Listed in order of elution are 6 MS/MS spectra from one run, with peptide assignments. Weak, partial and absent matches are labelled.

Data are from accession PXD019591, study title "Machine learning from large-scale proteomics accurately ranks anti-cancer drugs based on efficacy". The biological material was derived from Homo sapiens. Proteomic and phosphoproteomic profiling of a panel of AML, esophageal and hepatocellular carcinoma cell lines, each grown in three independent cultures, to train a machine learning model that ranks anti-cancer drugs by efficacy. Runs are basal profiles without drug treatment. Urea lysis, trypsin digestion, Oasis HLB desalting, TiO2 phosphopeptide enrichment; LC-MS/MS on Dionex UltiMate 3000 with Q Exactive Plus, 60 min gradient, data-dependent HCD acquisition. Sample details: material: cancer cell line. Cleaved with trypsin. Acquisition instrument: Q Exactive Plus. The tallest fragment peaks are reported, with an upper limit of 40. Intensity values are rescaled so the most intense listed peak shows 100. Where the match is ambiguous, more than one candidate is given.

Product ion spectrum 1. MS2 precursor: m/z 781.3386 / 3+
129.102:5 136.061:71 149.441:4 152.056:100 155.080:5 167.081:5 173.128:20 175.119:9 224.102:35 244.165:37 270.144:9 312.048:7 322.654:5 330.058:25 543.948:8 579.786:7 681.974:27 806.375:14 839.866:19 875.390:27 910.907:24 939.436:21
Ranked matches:
* SLS(ph)PGAASSSSGDGDGKEGLEEPK	moderate
* S(ph)LSPGAASSSSGDGDGKEGLEEPK	very weak
The peaks do not settle the modification site.
Protein match: Zinc finger protein AEBP2 (AEBP2, Q6ZN18) | Position in protein: 139-162
Fragment assignments (best match): 244.165 is y2, 875.390 is y18^2, 910.907 is y19^2, 173.128 is a2, 839.866 is y17^2, 270.144 is b3-H3PO4, 579.786 is y11^2, 129.102 is y1-H2O

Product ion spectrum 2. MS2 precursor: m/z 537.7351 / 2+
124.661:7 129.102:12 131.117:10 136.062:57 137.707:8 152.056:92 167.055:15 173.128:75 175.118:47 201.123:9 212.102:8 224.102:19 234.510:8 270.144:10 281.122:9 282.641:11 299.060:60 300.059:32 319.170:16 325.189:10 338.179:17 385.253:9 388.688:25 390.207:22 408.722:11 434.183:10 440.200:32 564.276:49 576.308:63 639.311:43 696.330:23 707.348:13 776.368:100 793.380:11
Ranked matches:
* SIS(ph)MSVAGSR	very strong
Mass error: -1.9 ppm | Bonds covered: 6 of 9 | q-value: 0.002 | Protein match: Keratin, type II cytoskeletal 4 (KRT4, P19013) | Position in protein: 60-69
Fragment assignments: 776.368 is y8-H3PO4, 173.128 is a2, 576.308 is y6, 175.118 is y1, 388.688 is y8-H3PO4^2, 390.207 is y4, 319.170 is y3, 707.348 is y7, 270.144 is b3-H3PO4, 201.123 is b2

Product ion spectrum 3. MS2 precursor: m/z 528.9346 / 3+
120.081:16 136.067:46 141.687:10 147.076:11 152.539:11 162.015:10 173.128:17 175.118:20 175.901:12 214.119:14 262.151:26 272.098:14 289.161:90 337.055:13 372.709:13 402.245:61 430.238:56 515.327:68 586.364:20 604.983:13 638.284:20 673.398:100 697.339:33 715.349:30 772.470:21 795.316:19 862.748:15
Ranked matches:
* YRPAS(ph)ASVSALIGGR	strong
* YRPASAS(ph)VSALIGGR	very weak
The peaks do not settle the modification site.
Mass error: -0.1 ppm | Bonds covered: 7 of 14 | Protein match: Isoform Crk-I of Adapter molecule crk (CRK, P46108-2) | Position in protein: 190-204
Fragment assignments (best match): 673.398 is y7, 289.161 is y3, 515.327 is y5, 402.245 is y4, 715.349 is b7-H3PO4, 772.470 is y8, 175.118 is y1, 586.364 is y6, 795.316 is b7-H2O

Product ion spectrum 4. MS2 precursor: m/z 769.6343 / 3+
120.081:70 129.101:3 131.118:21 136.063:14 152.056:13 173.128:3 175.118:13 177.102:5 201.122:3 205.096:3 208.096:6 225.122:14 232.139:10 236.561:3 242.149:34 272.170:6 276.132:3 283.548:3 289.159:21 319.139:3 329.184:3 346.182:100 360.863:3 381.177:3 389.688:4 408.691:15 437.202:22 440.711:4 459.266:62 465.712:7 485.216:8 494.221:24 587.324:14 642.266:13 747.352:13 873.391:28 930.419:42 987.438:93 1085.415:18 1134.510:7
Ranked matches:
* LQSS(ph)SASYGGGFGGGS(ph)C(cam)QLGGGR	very weak
* LQSSS(ph)ASYGGGFGGGS(ph)C(cam)QLGGGR	very weak
* LQSSSAS(ph)YGGGFGGGS(ph)C(cam)QLGGGR	very weak
* LQS(ph)SSASYGGGFGGGS(ph)C(cam)QLGGGR	very weak
The peaks do not settle the modification site.
Protein match: Keratin, type I cytoskeletal 13 (KRT13, P13646) | Position in protein: 5-27
Fragment assignments (best match): 346.182 is y4, 987.438 is y11-H3PO4, 120.081 is imm. F, 459.266 is y5, 930.419 is y10-H3PO4, 242.149 is b2, 873.391 is y9-H3PO4, 494.221 is y11-H3PO4^2, 437.202 is y9-H3PO4^2, 289.159 is y3, 1085.415 is y11, 408.691 is y8-H3PO4^2, 225.122 is b2-NH3, 587.324 is y6, 747.352 is y7, 175.118 is y1, 232.139 is y2, 1134.510 is y12-H3PO4, 465.712 is y10-H3PO4^2, 177.102 is int. GF-CO, 329.184 is b3, 319.139 is int. GGGF, 205.096 is int. GF

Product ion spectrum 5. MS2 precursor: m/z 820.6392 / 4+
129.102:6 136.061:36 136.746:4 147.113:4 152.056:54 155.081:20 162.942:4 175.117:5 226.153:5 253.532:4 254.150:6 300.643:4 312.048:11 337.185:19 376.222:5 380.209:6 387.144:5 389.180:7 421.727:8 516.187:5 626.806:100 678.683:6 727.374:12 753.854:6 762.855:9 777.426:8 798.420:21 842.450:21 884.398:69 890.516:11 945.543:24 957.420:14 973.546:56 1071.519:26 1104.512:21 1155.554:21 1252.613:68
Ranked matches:
* T(ph)PPRDLPTIPGVTSPSSDEPPMEASQSHLR	moderate
* TPPRDLPT(ph)IPGVTSPSSDEPPMEASQSHLR	very weak
The peaks do not settle the modification site.
Protein match: Eukaryotic translation initiation factor 4E-binding protein 1 (EIF4EBP1, Q13541) | Position in protein: 70-99
Fragment assignments (best match): 626.806 is y11^2, 884.398 is y16^2, 1252.613 is y11, 973.546 is b9-H3PO4, 1071.519 is b9, 798.420 is y7, 1155.554 is y10, 155.081 is int. PG, 727.374 is y6, 380.209 is b7-H3PO4^2, 254.150 is int. PGV, 175.117 is y1

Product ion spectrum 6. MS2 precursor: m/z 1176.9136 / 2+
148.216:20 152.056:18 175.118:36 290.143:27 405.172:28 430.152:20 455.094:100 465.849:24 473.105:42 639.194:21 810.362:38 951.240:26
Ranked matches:
* NTFTAWS(ph)DEES(ph)DYEIDDR	very weak
* NTFT(ph)AWSDEES(ph)DYEIDDR	very weak
* NT(ph)FTAWSDEES(ph)DYEIDDR	very weak
* NTFT(ph)AWS(ph)DEESDYEIDDR	very weak
The peaks do not settle the modification site.
Fragment assignments (best match): 810.362 is y6, 175.118 is y1, 405.172 is y3, 290.143 is y2